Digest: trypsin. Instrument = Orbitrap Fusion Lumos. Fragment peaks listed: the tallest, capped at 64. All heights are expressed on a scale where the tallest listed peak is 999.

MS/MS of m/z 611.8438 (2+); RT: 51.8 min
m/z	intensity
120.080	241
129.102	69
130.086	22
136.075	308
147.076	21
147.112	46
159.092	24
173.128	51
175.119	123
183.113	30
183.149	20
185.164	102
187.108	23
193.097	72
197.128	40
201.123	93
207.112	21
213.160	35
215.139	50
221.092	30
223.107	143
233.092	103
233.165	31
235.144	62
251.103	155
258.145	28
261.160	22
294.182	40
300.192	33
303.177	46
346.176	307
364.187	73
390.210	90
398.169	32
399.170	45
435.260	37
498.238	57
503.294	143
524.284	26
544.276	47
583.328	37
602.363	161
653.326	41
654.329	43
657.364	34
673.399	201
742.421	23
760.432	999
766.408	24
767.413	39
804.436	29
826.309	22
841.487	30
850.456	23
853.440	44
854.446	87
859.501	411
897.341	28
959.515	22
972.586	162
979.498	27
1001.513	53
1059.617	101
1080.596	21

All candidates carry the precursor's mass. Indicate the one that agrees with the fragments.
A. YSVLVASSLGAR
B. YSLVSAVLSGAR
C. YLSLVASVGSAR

Choice B, YSLVSAVLSGAR. Looking at matched b and y ions, we get 7 for A, 12 for B and 5 for C.

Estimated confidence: 99%
Ions assigned:
mz,ion
136.075,Imm-Y
173.128,int SL-CO
175.119,y1
183.113,int SL-H2O
185.164,int LV-CO
187.108,int VS
201.123,int SL
213.160,int LV
223.107,a2
233.092,b2-H2O
251.103,b2
258.145,int VSA
300.192,int SLV
303.177,y3
346.176,b3-H2O
364.187,b3
390.210,y4
503.294,y5
602.363,y6
673.399,y7
742.421,y8-H2O
760.432,y8
841.487,y9-H2O
859.501,y9
959.515,b10-H2O
972.586,y10
1059.617,y11